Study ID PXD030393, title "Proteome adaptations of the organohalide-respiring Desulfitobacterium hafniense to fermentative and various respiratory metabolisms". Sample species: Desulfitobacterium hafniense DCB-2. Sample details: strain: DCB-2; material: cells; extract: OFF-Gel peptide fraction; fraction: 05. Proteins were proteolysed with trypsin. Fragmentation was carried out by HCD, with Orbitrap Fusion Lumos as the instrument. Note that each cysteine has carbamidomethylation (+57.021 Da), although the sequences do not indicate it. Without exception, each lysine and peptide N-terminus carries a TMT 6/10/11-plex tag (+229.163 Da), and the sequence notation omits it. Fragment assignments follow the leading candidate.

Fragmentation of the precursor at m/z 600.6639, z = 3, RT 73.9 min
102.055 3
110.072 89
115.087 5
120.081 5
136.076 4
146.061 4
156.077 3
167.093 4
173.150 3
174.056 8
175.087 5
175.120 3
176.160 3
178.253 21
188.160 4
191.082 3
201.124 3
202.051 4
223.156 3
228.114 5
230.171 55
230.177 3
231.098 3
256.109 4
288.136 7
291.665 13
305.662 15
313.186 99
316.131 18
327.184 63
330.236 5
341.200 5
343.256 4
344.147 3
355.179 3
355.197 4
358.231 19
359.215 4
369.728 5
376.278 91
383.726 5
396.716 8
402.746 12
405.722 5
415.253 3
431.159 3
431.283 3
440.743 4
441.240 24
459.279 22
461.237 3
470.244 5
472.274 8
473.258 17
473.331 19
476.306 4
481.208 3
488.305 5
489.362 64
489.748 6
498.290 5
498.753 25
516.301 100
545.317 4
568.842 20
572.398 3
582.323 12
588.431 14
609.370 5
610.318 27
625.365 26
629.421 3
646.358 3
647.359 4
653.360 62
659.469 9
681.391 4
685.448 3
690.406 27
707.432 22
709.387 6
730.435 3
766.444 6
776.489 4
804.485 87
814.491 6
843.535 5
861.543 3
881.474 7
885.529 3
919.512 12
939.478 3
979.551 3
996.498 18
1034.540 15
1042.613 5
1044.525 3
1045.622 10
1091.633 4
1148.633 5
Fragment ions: 110.07 (immonium H), 230.17 (cleaved tag), 288.14 (internal PW(diox)-CO), 316.13 (internal PW(diox)), 327.18 (b4++), 330.24 (a1), 344.15 (internal IDD), 358.23 (b1), 376.28 (y1), 383.73 (b5++), 402.75 (y4++), 431.16 (internal DPW(diox)), 431.28 (a2), 441.24 (b6++), 459.28 (b2), 481.21 (internal HIDD), 488.31 (a3), 489.36 (y2), 489.75 (b7-H2O++), 498.29 (b3-H2O), 498.75 (b7++), 516.30 (b3), 625.37 (a4), 653.36 (b4), 690.41 (y3-NH3), 707.43 (y3), 766.44 (b5), 804.49 (y4), 881.47 (b6), 919.51 (y5), 996.50 (b7), 1034.54 (y6)
Best match: QTGHIDDPW(diox)IK
Confidence in the match: fairly high
Modifications: dioxidation on W9; Monoisotopic mass: 1798.9619 Da; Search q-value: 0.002; Source protein: Peptide chain release factor 3 (prfC, B8G1M0); Position in protein: 205-215; Species: Desulfitobacterium hafniense; Residues whose order the peaks leave open: none